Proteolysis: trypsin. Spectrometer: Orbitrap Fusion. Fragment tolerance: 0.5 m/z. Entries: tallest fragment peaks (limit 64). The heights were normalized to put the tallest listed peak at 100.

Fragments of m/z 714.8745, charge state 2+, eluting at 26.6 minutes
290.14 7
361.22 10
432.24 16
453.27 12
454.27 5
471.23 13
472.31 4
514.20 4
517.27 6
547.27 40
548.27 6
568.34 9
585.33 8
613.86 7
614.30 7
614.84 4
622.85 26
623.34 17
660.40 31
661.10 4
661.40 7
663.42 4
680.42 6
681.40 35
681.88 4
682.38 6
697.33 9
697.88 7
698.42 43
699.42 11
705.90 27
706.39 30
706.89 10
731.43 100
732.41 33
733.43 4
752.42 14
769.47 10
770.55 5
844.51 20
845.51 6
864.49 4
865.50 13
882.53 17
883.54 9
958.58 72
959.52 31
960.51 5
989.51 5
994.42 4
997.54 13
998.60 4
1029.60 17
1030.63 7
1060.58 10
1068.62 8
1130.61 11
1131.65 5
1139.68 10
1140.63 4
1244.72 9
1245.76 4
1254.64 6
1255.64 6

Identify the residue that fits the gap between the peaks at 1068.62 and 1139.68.
A residue mass of 71.04, that of alanine (A), matches the observed gap of 71.06.

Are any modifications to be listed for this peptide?
Modifications to report: none.

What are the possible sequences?
#1 AINTANIALDAADR (99%)

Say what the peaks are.
y2+ (290.14), y3+ (361.22), y4+ (432.24), b5-H2O+ (453.27), b5+ (471.23), b5+ M+1 (472.31), y5+ (547.27), y5+ M+1 (548.27), b6-NH3+ (568.34), b6+ (585.33), y12-H2O++ (613.86), y12++ (622.85), y6+ (660.40), b7-H2O+ (680.42), b7-NH3+ (681.40), b7+ (698.42), b7+ M+1 (699.42), precursor-H2O++ (705.90), y7+ (731.43), y7+ M+1 (732.41), b8-NH3+ (752.42), b8+ (769.47), b8+ M+1 (770.55), y8+ (844.51), y8+ M+1 (845.51), b9-H2O+ (864.49), b9-NH3+ (865.50), b9+ (882.53), b9+ M+1 (883.54), y9+ (958.58), y9+ M+1 (959.52), b10+ (997.54), b10+ M+1 (998.60), y10+ (1029.60), y10+ M+1 (1030.63), b11+ (1068.62), y11+ (1130.61), y11+ M+1 (1131.65), b12+ (1139.68), b12+ M+1 (1140.63), y12+ (1244.72), y12+ M+1 (1245.76), b13+ (1254.64)

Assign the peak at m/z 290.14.
m/z 290.14 represents y2+, namely the last 2 residues (DR), charge 1+.

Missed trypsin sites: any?
No missed sites.

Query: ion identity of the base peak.
The peak at m/z 731.43 is assigned to y7+, which represents the last 7 residues (ALDAADR), charge 1+.